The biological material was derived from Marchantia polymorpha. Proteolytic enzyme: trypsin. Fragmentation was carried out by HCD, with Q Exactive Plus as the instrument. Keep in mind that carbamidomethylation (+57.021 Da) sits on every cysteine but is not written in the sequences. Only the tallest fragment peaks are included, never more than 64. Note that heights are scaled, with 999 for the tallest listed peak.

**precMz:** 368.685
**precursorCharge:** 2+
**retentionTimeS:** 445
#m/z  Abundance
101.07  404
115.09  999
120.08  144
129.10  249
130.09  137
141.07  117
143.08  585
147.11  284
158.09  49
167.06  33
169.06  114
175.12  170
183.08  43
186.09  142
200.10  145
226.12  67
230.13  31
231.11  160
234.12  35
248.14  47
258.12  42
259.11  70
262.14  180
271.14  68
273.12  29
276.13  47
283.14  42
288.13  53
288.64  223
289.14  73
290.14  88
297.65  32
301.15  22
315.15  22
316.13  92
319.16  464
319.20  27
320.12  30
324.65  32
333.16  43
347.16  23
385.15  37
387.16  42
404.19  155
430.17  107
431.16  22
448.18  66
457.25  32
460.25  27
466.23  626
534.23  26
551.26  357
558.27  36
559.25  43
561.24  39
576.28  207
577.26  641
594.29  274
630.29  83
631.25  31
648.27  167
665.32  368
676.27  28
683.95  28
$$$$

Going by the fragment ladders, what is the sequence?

The precursor at m/z 368.685, charge 2+, has a neutral mass of 735.355 Da.

y-ion series, C-terminus onward, starting at 19.018 (water plus a proton):
y1 147.11: +128.09 = K
y2 262.14: +115.03 = D
y3 319.16: +57.02 = G
y4 466.23: +147.07 = F
y5 594.29: +128.06 = Q
y6 665.32: +71.03 = A
Going from the last y ion to the whole peptide (MH+): 71.04 = A

With a proton (1.007) as the starting point, the b ladder from the N-terminus reads:
b2 143.08: +142.07 = tentatively A + A
b3 271.14: +128.06 = Q

Match: AAQFGDK, calculated mass 735.355 Da.

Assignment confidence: secure
Interpreted peaks: 101.07 [imm. Q], 115.09 [a2], 120.08 [imm. F], 129.10 [y1-H2O], 130.09 [y1-NH3], 143.08 [b2], 147.11 [y1], 200.10 [internal-AQ], 248.14 [internal-QF-CO], 262.14 [y2], 271.14 [b3], 276.13 [internal-QF], 288.64 [y5-H2O++], 297.65 [y5++], 301.15 [y3-H2O], 319.16 [y3], 320.12 [internal-FGD], 324.65 [y6-NH3++], 466.23 [y4], 576.28 [y5-H2O], 577.26 [y5-NH3], 594.29 [y5], 665.32 [y6]